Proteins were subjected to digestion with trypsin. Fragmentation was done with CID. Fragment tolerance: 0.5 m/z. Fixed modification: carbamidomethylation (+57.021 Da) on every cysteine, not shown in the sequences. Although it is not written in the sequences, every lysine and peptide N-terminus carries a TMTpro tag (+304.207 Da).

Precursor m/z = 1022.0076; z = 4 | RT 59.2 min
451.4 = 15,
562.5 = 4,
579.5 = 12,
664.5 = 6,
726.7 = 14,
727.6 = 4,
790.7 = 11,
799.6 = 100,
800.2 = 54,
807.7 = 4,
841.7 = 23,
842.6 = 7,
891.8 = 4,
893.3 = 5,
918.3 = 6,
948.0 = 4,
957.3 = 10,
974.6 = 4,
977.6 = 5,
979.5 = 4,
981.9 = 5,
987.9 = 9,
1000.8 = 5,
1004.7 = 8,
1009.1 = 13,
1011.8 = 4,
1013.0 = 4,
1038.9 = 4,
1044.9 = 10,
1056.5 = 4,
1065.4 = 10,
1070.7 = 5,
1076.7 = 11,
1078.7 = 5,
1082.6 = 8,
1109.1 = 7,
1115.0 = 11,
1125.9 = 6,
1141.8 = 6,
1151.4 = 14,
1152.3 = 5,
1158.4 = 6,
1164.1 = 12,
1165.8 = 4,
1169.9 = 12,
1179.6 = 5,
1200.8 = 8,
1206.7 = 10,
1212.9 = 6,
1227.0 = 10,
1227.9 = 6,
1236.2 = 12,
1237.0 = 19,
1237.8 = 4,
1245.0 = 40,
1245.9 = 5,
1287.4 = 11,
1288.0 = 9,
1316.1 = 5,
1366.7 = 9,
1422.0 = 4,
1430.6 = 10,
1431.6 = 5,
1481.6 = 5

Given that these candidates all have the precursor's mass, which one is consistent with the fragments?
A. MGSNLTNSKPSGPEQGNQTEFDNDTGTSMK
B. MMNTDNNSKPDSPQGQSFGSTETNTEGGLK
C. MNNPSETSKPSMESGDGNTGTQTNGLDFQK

Answer: C
Matched b and y fragment ions: 9 for A, 10 for B and 28 for C.

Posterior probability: 99%
Identified fragments: {"451.4": "y1", "562.5": "y2-NH3", "579.5": "y2", "664.5": "b3", "726.7": "y3", "727.6": "y3 isotope", "799.6": "b9²⁺", "807.7": "y12²⁺", "841.7": "y4", "842.6": "y4 isotope", "891.8": "b11²⁺", "893.3": "y14²⁺", "957.3": "b12²⁺", "977.6": "b6", "979.5": "y16²⁺", "1011.8": "y6", "1065.4": "b14²⁺", "1078.7": "b7", "1125.9": "y7", "1151.4": "b16²⁺", "1165.8": "b8", "1227.0": "y8", "1227.9": "y8 isotope", "1237.0": "b18²⁺", "1245.0": "y21²⁺", "1287.4": "b19²⁺", "1430.6": "b22²⁺"}